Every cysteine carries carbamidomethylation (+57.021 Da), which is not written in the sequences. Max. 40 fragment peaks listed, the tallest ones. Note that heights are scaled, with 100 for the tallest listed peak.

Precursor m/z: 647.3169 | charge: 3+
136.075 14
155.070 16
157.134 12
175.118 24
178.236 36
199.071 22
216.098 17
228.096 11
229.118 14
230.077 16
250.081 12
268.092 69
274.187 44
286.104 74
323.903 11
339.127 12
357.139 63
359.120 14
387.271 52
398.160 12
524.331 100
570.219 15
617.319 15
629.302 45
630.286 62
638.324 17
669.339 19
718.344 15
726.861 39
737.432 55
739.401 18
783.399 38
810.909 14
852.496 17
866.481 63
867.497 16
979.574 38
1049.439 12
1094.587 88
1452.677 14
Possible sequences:
1. [+42.0106]-SSSALDNEDLENVHLVR, secure, 99%
Modifications: acetylation on the N-terminus
Calculated monoisotopic mass: 1938.9283 Da
Mass error: +0.3 ppm
Bonds covered: 11 of 16
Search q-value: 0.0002
Source protein: Uncharacterized protein LOC113505108 isoform X1 (LOC113505108, A0A7E5WRN1)
Protein positions: 2-18
Stretches of unproven order: S1-A4, N7-E8, N12-V13
Ions assigned: y1 = 175.118, y2 = 274.187, y3 = 387.271, y4 = 524.331, y6 = 737.432, y7 = 866.481, y8 = 979.574, y9 = 1094.587, y11++ = 669.339, y12++ = 726.861, y13++ = 783.399, y12-NH3++ = 718.344, b2-H2O = 199.071, b3-H2O = 286.104, b4-H2O = 357.139, LD internal = 229.118, DN internal = 230.077, DNE internal = 359.120

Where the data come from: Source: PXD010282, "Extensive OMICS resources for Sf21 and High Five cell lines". The study covers Spodoptera frugiperda and Trichoplusia ni. Sample conditions: strain: High Five; material: cells; extract: tryptic peptides, high pH reversed-phase prefractionated; method: MaxQuant Andromeda peak list, HCD FTMS. The proteins were cleaved with trypsin. Fragment m/z values are singly charged equivalents where a charge could be assigned, and as recorded otherwise.